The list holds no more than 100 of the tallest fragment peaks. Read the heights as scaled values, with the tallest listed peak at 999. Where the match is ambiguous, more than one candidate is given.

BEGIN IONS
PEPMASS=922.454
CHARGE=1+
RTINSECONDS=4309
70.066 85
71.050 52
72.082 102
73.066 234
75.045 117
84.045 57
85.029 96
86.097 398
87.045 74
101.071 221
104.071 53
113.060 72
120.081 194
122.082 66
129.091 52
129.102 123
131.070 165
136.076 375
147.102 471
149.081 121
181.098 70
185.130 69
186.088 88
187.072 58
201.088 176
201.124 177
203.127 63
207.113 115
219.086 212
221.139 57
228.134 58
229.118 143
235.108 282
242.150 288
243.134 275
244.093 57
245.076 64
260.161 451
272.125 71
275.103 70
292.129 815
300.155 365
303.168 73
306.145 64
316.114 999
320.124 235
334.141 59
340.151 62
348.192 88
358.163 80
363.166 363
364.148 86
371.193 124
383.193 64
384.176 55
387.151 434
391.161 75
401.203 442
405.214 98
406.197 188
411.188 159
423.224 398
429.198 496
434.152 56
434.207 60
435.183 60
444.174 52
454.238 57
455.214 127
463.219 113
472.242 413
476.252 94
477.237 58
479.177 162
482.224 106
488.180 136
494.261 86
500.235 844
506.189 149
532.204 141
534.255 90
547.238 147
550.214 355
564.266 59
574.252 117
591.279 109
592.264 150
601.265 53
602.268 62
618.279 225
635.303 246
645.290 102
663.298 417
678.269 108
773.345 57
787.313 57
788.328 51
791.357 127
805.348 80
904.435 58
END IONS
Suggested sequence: AEDIAYQL, probability 0.60; alternatively GEELAYQL, probability 0.35
Different peptides fit this precursor.
Ion assignments for the first candidate: 316.114 = b3, 500.235 = b5, 429.198 = b4, 260.161 = y2, 401.203 = a4, 663.298 = b6, 472.242 = a5, 86.097 = Imm-L/I, 423.224 = y3, 136.076 = Imm-Y, 300.155 = int DIA, 363.166 = int AYQ, 242.150 = y2-H2O, 635.303 = a6, 101.071 = Imm-Q, 201.088 = b2, 411.188 = b4-H2O, 791.357 = b7, 463.219 = int DIAY, 482.224 = b5-H2O, 645.290 = b6-H2O, 405.214 = y3-H2O, 476.252 = y4-H2O, 348.192 = int IAY, 494.261 = y4, 358.163 = int EDI, 340.151 = int EDI-H2O, 477.237 = y4-NH3, 904.435 = precursor-H2O, 84.045 = Imm-E-H2O, 773.345 = b7-H2O

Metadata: The sample was taken from Homo sapiens. Conditions of this sample: strain: HMy2.C1R transfected with HLA-B*40:02; material: B lymphoblastoid cells; extract: HLA class I-bound peptides (W6/32 immunoaffinity, acid elution). No enzymatic digestion preceded the measurement of these peptides. How were the spectra acquired? On Q Exactive, using HCD.